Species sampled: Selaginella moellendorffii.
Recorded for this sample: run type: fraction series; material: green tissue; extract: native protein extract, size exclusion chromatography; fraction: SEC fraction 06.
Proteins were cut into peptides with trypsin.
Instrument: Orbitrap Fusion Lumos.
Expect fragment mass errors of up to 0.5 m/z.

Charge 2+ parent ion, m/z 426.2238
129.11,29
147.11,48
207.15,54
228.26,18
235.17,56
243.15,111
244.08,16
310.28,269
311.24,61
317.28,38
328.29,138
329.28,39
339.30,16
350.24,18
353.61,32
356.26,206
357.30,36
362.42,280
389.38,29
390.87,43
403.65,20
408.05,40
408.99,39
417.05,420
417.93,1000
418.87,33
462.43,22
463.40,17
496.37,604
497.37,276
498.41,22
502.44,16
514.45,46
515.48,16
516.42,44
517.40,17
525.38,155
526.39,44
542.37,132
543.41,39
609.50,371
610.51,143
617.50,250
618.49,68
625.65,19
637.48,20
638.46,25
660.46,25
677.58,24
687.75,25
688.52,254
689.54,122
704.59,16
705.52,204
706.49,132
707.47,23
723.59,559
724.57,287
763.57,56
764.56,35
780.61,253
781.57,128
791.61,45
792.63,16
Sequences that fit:
1) AGNLWYK: 0.99
Calculated mass: 850.4337 Da; Mass error: -0.8 ppm; Explained intensity: 65%; Backbone bonds with an ion: 6 of 6; Precursor neutral mass: 850.433 Da; Order taken from the database: none
Peaks accounted for: y1 +K (147.11), y2 +Y (310.28), y3 +W (496.37), y4 +L (609.50), y5 +N (723.59), y5²⁺ (362.42), y6 +G (780.61), y6²⁺ (390.87), b3 +AGN (243.15), b4 +L (356.26), b5 +W (542.37), b6 +Y (705.52), y6-NH3 (763.57), b5-NH3 (525.38), b6-NH3 (688.52), a4 (328.29), precursor-H2O²⁺ (417.05), b4 13C (357.30), b5-NH3 13C (526.39), b5 13C (543.41), y4 13C (610.51), b6-NH3 13C (689.54), y5 13C (724.57), y6-NH3 13C (764.56), y6 13C (781.57)